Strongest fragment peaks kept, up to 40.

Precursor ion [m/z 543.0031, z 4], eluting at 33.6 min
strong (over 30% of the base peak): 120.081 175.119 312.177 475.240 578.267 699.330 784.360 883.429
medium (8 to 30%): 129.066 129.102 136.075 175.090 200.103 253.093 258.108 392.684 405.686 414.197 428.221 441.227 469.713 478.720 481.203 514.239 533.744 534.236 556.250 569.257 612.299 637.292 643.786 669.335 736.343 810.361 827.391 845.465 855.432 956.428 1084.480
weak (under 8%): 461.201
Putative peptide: FGVHDIDVMAGAEQSHYHR, high, 99%
Modified residues: none | Theoretical neutral mass: 2167.9858 Da | Precursor mass error: -1.1 ppm | Share of listed intensity explained: 91%
Annotation:
immonium F: 120.081
internal-AG: 129.066
immonium Y: 136.075
y1: 175.119
internal-AGA: 200.103
internal-HD: 253.093
internal-EQ: 258.108
y2: 312.177
b7++: 392.684
y6-NH3++: 405.686
y6++: 414.197
b4: 441.227
y7-H2O++: 469.713
y3: 475.240
y7++: 478.720
internal-HDID: 481.203
y8++: 514.239
y9-H2O++: 533.744
y9-NH3++: 534.236
b5: 556.250
y10-H2O++: 569.257
y10++: 578.267
y4: 612.299
y11++: 643.786
b6: 669.335
y5: 699.330
b7: 784.360
y6-NH3: 810.361
y6: 827.391
a8: 855.432
b8: 883.429
y7: 956.428
y9: 1084.480

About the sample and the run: The peptides result from digestion with trypsin. The instrument in this experiment was Q Exactive HF; ions were fragmented by HCD.